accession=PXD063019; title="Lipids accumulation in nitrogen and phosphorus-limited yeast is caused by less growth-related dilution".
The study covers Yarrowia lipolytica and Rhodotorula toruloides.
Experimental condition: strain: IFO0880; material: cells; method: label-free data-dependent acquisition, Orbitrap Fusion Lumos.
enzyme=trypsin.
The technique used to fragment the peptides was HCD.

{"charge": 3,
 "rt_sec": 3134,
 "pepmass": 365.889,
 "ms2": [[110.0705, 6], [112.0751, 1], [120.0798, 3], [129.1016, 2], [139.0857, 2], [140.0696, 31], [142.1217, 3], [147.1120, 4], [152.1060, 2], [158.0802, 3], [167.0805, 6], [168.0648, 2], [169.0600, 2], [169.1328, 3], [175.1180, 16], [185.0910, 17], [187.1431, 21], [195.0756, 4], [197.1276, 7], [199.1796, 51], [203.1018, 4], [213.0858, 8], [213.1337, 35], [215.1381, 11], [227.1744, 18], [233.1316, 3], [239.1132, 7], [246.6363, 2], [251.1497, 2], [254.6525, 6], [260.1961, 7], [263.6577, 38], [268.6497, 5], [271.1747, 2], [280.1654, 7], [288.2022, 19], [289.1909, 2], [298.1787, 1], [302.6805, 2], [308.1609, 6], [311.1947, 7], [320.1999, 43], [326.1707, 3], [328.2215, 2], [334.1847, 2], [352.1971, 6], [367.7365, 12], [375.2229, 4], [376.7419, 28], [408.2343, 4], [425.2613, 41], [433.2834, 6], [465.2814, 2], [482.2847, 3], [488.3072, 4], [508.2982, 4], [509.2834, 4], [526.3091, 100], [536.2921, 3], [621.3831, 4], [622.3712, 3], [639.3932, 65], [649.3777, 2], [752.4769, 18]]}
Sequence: ETLLLTHLR - confident
Formula: C49H86N14O14 | Monoisotopic mass: 1094.6448 Da | Share of listed intensity explained: 82% | Backbone bonds with an ion: 7 of 8 | Measured neutral mass: 1094.645 Da
Labelled peaks:
- imm H, 110.07
- y(1), 175.12
- TL-CO internal, 187.14
- TL-H2O internal, 197.13
- LL-CO internal, 199.18
- a(2), 203.10
- b(2)-H2O, 213.09
- y(3) 2+, 213.13
- TL internal, 215.14
- LL internal, 227.17
- TH internal, 239.11
- HL internal, 251.15
- y(4)-H2O 2+, 254.65
- y(4) 2+, 263.66
- y(2)-NH3, 271.17
- y(2), 288.20
- y(7) 3+, 289.19
- y(5)-H2O 2+, 311.19
- y(5) 2+, 320.20
- b(3)-H2O, 326.17
- TLL internal, 328.22
- LTH-H2O internal, 334.18
- LTH internal, 352.20
- y(6)-H2O 2+, 367.74
- y(6) 2+, 376.74
- y(3)-NH3, 408.23
- y(3), 425.26
- y(7) 2+, 433.28
- LLTH internal, 465.28
- y(4)-H2O, 508.30
- y(4)-NH3, 509.28
- y(4), 526.31
- y(5)-H2O, 621.38
- y(5)-NH3, 622.37
- y(5), 639.39
- y(6), 752.48